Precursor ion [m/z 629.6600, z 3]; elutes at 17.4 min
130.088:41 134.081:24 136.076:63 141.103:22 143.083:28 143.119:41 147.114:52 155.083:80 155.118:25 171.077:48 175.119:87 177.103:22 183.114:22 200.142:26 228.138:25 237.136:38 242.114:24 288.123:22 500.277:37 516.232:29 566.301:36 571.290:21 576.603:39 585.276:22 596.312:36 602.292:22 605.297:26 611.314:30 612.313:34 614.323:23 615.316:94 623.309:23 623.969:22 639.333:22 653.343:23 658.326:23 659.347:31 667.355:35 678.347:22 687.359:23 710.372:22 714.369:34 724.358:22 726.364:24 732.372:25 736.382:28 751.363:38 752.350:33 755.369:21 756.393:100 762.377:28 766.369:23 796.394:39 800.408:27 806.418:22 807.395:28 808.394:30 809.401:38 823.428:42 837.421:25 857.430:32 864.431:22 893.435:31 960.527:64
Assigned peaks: 175.119 (y(1)); 659.347 (y(5)); 756.393 (y(6)); 893.435 (y(7)); 611.314 (y(11) 2+); 736.382 (y(13) 2+); 800.408 (y(15) 2+); 288.123 (b(2)); 726.364 (b(14)-H2O 2+); 623.969 (prec-NH3 3+)
Candidate peptides:
1. (+57.02)-TEAGHLAGTVHPQLQDR	unlikely, 35%

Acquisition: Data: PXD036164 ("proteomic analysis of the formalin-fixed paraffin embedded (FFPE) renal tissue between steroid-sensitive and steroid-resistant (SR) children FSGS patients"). Organism(s): Homo sapiens. Pediatric focal segmental glomerulosclerosis patients were compared by steroid response to find proteins and pathways linked to steroid resistance. Formalin-fixed paraffin-embedded renal biopsies from steroid-sensitive and steroid-resistant patients were profiled by label-free LC-MS/MS proteomics. The sample: material: kidney biopsy, formalin-fixed paraffin-embedded; clinical group: focal segmental glomerulosclerosis (children). Protease used: trypsin. Note that the data were acquired on Q Exactive HF with HCD fragmentation.